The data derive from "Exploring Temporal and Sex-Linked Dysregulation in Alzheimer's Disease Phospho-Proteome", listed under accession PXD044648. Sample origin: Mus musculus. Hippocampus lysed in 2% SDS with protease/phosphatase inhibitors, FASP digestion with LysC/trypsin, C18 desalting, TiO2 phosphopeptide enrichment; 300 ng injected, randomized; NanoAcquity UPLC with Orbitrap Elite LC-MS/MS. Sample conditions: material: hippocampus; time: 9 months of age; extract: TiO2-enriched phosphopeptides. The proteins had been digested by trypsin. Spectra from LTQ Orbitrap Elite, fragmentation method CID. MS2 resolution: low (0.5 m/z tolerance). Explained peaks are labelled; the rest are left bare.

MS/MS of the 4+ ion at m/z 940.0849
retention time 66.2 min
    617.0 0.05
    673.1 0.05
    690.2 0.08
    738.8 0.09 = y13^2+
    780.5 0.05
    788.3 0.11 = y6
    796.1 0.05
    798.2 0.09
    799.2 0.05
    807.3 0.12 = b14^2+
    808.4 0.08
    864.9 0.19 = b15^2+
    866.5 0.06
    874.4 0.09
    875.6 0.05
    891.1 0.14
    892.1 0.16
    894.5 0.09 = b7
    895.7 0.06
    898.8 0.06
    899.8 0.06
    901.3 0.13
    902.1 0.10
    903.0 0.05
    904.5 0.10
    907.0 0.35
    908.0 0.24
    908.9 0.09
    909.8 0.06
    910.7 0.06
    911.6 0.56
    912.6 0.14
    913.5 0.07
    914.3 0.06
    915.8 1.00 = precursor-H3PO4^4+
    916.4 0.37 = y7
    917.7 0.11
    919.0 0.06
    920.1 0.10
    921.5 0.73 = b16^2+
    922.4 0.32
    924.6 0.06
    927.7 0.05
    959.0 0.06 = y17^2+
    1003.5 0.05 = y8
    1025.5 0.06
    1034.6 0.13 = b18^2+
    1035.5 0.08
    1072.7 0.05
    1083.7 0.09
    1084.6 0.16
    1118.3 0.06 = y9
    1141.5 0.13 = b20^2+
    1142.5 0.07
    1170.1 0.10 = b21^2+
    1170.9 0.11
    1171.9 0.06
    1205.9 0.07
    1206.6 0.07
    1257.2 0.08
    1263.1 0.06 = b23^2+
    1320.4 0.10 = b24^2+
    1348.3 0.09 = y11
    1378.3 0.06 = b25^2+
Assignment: FSEM(ox)MDHM(ox)GGDEDVDLPEVDGADDDSQDS(ph)DDEK
Match confidence: 0.30
Could also be: FSEMM(ox)DHM(ox)GGDEDVDLPEVDGADDDSQDS(ph)DDEK, 0.30; FSEM(ox)M(ox)DHMGGDEDVDLPEVDGADDDSQDS(ph)DDEK, 0.30
Protein match: Prostaglandin E synthase 3 (Ptges3, Q9R0Q7)
Species: Mus musculus
Neutral mass: 3756.310 Da